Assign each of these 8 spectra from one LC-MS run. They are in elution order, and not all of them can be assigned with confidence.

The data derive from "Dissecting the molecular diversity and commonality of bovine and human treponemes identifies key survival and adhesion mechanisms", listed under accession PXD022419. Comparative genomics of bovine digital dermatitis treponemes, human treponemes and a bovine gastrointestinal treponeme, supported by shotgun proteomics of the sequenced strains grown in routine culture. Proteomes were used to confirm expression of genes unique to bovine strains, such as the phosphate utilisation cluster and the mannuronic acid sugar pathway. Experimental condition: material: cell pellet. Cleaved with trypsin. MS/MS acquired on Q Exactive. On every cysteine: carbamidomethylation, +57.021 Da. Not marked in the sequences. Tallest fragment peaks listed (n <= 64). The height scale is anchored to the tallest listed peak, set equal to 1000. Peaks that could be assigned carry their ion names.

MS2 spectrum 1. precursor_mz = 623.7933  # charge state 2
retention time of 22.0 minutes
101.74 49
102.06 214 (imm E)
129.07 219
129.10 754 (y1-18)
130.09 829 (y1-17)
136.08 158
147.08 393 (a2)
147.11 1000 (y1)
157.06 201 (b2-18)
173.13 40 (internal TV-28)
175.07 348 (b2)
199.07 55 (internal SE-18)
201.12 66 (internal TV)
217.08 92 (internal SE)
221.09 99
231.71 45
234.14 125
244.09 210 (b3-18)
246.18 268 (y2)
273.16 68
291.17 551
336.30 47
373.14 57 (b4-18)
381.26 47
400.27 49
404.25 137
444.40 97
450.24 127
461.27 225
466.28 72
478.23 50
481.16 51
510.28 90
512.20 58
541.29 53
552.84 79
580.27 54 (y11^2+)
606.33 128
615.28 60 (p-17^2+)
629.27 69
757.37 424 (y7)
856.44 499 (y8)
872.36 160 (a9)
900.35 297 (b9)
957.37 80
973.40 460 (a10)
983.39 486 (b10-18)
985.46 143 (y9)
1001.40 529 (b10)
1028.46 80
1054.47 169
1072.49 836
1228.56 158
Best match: SSSEVSETATVK plus a sodium ion in place of a proton (+21.982 Da), site not determined (90%)

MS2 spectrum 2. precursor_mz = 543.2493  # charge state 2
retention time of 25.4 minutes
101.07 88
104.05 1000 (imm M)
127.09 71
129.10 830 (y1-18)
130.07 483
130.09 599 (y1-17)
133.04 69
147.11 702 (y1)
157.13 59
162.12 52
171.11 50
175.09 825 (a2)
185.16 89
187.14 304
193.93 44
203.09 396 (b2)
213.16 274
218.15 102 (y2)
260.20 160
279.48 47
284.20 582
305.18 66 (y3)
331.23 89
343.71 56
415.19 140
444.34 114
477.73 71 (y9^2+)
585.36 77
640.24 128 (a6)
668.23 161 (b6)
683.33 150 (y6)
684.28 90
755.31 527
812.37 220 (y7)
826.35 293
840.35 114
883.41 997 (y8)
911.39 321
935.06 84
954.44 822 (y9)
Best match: MAAENEISAK with a sodium ion in place of a proton (+21.982 Da) (unlocalised) (90%)

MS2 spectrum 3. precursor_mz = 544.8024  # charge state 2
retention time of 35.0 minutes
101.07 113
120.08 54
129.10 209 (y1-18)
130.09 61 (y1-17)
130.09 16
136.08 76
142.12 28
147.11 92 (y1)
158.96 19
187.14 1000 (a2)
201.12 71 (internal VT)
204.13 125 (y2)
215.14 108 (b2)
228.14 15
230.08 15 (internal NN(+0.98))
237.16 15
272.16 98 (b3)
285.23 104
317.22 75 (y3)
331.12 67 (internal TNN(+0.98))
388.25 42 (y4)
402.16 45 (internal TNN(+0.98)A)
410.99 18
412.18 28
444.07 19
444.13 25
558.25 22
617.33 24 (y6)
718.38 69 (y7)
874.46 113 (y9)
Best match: TLGVTNN(+0.98)AIGK (60%) / TLGVTN(+0.98)NAIGK (35%)
The doubt is over which residue is modified.

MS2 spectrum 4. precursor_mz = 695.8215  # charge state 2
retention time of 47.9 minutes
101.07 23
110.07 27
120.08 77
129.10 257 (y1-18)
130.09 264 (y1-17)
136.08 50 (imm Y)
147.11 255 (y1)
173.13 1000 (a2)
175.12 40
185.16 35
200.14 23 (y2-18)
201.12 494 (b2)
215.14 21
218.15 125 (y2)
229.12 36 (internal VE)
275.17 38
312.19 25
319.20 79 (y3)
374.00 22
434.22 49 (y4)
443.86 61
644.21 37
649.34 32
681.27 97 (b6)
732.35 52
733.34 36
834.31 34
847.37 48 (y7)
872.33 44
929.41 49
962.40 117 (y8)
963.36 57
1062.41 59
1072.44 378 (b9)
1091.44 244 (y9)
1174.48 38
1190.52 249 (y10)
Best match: SLVEDDYLDTAK with a sodium ion in place of a proton (+21.982 Da); the site is not settled (90%)

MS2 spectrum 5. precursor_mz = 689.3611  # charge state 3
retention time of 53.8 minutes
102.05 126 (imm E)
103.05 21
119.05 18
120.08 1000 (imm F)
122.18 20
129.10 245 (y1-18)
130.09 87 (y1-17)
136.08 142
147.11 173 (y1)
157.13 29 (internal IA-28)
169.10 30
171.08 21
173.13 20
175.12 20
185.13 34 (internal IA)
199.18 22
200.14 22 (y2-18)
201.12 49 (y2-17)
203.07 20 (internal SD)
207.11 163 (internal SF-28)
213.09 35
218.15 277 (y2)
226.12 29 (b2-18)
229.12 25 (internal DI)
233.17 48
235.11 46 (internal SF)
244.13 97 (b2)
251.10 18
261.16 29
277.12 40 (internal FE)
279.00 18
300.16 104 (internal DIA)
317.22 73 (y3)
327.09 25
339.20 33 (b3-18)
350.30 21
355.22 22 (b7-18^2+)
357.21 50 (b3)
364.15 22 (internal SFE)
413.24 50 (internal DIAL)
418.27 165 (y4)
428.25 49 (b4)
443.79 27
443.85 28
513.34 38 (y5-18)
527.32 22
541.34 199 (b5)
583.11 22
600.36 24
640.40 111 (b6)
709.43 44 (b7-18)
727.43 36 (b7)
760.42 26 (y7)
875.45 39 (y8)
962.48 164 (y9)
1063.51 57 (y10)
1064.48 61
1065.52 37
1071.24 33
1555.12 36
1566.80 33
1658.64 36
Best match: KDIALVSFETSDNN(+0.98)ITVAK (50%) / KDIALVSFETSDN(+0.98)NITVAK (45%)
The doubt is over which residue is modified.

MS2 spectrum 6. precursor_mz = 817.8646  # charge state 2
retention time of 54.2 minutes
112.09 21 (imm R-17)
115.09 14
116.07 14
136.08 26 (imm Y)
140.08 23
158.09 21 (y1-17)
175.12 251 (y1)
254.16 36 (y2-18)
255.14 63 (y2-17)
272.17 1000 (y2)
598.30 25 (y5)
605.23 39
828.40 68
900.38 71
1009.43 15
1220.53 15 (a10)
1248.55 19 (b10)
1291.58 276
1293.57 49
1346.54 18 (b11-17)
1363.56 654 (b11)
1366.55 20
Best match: YGQDYFQIPNDPR + a sodium ion in place of a proton (+21.982 Da) (site open) (40%)

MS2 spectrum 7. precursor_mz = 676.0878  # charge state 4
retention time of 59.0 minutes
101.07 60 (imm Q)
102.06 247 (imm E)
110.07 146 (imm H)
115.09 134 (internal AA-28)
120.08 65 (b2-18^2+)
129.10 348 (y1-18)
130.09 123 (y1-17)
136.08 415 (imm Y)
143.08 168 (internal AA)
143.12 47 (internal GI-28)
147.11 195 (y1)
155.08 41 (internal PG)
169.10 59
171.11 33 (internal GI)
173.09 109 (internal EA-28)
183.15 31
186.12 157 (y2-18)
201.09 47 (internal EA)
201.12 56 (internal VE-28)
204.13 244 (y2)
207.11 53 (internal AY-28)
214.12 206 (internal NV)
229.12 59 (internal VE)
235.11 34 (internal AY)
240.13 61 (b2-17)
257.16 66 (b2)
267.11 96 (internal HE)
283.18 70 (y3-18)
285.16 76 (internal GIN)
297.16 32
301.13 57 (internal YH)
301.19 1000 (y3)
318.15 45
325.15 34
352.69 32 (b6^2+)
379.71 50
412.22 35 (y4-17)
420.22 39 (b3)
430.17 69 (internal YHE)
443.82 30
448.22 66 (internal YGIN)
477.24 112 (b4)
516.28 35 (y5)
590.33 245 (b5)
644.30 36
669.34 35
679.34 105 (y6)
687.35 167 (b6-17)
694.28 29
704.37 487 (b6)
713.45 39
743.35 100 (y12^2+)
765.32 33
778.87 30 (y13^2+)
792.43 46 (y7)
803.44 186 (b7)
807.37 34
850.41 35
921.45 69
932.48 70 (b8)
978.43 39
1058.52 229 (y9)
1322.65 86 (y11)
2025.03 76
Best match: KQYGINVEAAAAYTYHEIYSQPGK (99%)
Backbone bonds with an ion: 17 of 23; Order not fixed by the main ion series: K1-Q2, T14-Y15, H16-E17, S20-Q21

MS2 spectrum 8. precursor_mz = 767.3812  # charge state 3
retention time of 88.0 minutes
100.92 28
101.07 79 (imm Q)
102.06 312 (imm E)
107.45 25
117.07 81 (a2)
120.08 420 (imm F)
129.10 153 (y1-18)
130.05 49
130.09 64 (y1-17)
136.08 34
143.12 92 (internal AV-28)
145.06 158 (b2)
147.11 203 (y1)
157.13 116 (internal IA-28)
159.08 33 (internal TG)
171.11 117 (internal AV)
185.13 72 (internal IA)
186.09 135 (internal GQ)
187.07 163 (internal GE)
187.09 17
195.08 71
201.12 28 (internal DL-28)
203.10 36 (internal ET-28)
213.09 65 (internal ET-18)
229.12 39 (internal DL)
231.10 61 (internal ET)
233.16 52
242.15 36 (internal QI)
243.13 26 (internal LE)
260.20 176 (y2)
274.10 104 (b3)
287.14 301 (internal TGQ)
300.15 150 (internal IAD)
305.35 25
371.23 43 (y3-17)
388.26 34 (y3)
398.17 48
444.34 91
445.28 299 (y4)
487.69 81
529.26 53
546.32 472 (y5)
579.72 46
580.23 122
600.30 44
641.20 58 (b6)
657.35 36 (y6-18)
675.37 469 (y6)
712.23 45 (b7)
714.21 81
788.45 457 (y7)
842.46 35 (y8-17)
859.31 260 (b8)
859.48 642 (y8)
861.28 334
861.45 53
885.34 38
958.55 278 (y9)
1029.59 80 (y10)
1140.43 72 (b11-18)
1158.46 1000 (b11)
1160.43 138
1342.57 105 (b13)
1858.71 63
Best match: SGETEDAFIADLAVALETGQIK + a sodium ion in place of a proton (+21.982 Da) (site open) (90%)